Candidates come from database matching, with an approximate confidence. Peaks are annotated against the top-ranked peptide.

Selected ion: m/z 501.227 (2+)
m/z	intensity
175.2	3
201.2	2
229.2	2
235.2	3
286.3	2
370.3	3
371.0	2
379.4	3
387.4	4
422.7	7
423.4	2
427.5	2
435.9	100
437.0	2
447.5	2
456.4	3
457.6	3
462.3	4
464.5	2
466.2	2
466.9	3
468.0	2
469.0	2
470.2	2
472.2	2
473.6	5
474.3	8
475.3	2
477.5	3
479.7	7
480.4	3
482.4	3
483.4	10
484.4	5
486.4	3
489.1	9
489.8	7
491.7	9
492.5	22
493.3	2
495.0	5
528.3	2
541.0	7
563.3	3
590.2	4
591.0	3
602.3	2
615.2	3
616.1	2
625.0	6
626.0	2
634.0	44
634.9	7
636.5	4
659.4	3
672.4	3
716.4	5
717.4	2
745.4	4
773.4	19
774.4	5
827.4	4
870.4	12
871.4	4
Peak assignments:
mz,ion
175.2,y1
474.3,y4
659.4,y6
716.4,y7
773.4,y8
870.4,y9
435.9,y9(2+)
229.2,b2
528.3,b6
615.2,b7
827.4,b9
201.2,a2
492.5,parent-18(2+)
475.3,y4 13C
717.4,y7 13C
774.4,y8 13C
871.4,y9 13C
Match: MPGGGQSPDR, probability 99%
Formula: C39H64N14O15S | Monoisotopic mass: 1000.4396 Da | Matched intensity: 47% | Residues the ladder does not order: G5-Q6, P8-D9

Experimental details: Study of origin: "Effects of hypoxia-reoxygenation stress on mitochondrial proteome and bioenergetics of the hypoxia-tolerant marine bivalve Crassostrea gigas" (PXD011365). The sample derives from Magallana gigas. Sample conditions: material: gill mitochondria; extract: phosphoprotein-enriched mitochondrial proteins. Digested with trypsin. Expect fragment mass errors of up to 0.5 m/z.